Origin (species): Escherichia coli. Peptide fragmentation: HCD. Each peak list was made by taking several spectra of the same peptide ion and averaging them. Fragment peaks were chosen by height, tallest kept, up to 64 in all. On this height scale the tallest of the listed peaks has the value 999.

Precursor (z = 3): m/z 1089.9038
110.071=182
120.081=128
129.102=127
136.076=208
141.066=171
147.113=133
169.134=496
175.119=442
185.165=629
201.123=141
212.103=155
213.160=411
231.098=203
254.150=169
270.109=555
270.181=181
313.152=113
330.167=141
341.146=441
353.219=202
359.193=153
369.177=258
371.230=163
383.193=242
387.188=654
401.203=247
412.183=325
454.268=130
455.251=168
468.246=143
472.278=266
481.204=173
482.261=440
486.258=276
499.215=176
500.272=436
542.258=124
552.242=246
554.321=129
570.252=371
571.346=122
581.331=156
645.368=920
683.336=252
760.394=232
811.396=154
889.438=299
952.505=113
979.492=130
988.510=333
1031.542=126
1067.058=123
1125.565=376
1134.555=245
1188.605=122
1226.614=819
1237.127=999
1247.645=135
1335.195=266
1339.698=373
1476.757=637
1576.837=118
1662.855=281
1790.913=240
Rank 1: VIGTEVPVPGGEASAIQSVHITHVEDAANTLR
ID confidence: 0.99
Monoisotopic mass: 3266.6895 Da
Stretches of unproven order: V1-I2, P7-V8, G10-E12, S14-A15, S18-V19, A27-L31
Peak assignments:
110.071=182 "immonium H"
120.081=128 "unknown"
129.102=127 "unknown"
136.076=208 "unknown"
141.066=171 "unknown"
147.113=133 "unknown"
169.134=496 "unknown"
175.119=442 "y1"
185.165=629 "a2"
201.123=141 "unknown"
212.103=155 "internal PGG"
213.160=411 "b2"
231.098=203 "internal TE"
254.150=169 "internal VPG"
270.109=555 "unknown"
270.181=181 "b3"
313.152=113 "unknown"
330.167=141 "internal TEV"
341.146=441 "internal PGGE"
353.219=202 "b4-H2O"
359.193=153 "unknown"
369.177=258 "unknown"
371.230=163 "b4"
383.193=242 "unknown"
387.188=654 "internal GTEV"
401.203=247 "internal IGTE"
412.183=325 "internal PGGEA"
454.268=130 "unknown"
455.251=168 "unknown"
468.246=143 "unknown"
472.278=266 "a5"
481.204=173 "internal HVED"
482.261=440 "b5-H2O"
486.258=276 "unknown"
499.215=176 "internal PGGEAS"
500.272=436 "b5"
542.258=124 "unknown"
552.242=246 "unknown"
554.321=129 "unknown"
570.252=371 "unknown"
571.346=122 "unknown"
581.331=156 "b6-H2O"
645.368=920 "y6"
683.336=252 "unknown"
760.394=232 "y7"
811.396=154 "unknown"
889.438=299 "y8"
952.505=113 "y17^2"
979.492=130 "unknown"
988.510=333 "y9"
1031.542=126 "y19^2"
1067.058=123 "y20^2"
1125.565=376 "y10"
1134.555=245 "unknown"
1188.605=122 "y23^2"
1226.614=819 "y11"
1237.127=999 "y24^2"
1247.645=135 "unknown"
1335.195=266 "y26^2"
1339.698=373 "y12"
1476.757=637 "y13"
1576.837=118 "unknown"
1662.855=281 "y15"
1790.913=240 "y16"